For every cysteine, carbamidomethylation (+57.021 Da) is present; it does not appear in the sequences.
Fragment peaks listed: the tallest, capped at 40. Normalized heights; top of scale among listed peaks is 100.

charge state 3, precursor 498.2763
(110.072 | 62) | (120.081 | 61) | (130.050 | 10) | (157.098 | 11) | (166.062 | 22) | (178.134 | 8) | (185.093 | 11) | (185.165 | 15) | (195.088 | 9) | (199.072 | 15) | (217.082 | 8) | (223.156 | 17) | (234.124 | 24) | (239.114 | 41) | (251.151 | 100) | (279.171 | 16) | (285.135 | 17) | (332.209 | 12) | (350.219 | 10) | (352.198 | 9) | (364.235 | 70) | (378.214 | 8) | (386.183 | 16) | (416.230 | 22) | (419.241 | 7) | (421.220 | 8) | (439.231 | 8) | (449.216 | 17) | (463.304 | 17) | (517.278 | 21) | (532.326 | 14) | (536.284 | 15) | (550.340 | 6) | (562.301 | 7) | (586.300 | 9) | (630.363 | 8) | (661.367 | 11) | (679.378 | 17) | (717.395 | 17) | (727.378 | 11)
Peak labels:
* 110.072 = imm. H
* 120.081 = imm. F
* 157.098 = internal PS-28
* 185.093 = internal PS
* 199.072 = internal SE-18
* 217.082 = internal SE
* 223.156 = a2
* 239.114 = internal TH
* 251.151 = b2
* 279.171 = y2
* 285.135 = internal HF
* 350.219 = internal HLV
* 352.198 = internal ITH
* 364.235 = b3
* 386.183 = internal THF
* 416.230 = y3
* 439.231 = internal SITH
* 463.304 = b4
* 517.278 = y4
* 532.326 = b5-18
* 536.284 = internal PSITH
* 550.340 = b5
* 630.363 = y5
* 661.367 = b6-18
* 679.378 = b6
* 717.395 = y6
Hits:
1. IHLVSEPSITHFL, probability 99%
Mods: none | Molecular formula: C70H109N17O19 | Monoisotopic mass: 1491.8086 Da | Matched intensity: 79% | Protein match: DNA repair protein XRCC4 (XRCC4, Q13426) | Location: 8-20 | Organism: Homo sapiens | Neutral mass: 1491.807 Da | Order taken from the database: I1-H2, F12-L13

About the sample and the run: The sample derives from Homo sapiens. Fragmented by HCD.